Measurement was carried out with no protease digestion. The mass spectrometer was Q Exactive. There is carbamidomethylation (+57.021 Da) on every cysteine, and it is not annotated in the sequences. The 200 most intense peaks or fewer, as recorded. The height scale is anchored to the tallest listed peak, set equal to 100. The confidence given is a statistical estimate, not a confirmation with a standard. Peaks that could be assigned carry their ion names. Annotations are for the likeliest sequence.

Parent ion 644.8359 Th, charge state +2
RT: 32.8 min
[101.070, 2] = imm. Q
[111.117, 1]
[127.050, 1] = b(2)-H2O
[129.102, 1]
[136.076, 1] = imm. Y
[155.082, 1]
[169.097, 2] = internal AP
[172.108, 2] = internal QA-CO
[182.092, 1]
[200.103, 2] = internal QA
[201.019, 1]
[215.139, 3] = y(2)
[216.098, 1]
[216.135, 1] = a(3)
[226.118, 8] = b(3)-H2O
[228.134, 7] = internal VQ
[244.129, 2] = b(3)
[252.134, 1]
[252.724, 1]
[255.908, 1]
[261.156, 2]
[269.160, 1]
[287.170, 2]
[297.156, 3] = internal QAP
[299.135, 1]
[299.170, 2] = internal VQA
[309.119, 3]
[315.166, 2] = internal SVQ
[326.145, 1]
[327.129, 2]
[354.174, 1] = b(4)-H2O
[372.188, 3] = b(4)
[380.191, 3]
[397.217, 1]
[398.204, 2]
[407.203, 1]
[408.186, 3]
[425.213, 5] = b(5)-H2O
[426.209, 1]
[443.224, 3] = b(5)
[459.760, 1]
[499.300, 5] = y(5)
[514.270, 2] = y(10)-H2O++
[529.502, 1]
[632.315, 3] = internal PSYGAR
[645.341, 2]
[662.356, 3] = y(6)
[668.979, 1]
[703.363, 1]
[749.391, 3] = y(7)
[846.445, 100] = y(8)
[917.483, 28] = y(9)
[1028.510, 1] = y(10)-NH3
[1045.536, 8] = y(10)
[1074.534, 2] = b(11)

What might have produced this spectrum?
GSVQAPSYGARPV (99%)

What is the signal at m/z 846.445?
m/z 846.445 corresponds to y(8), i.e. the last 8 residues (PSYGARPV), charge 1+.

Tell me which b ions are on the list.
b3, b4, b5 and b11.

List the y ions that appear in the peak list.
y2, y5, y6, y7, y8, y9 and y10.

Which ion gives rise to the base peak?
That peak, m/z 846.445, is y(8): the last 8 residues (PSYGARPV), charge 1+.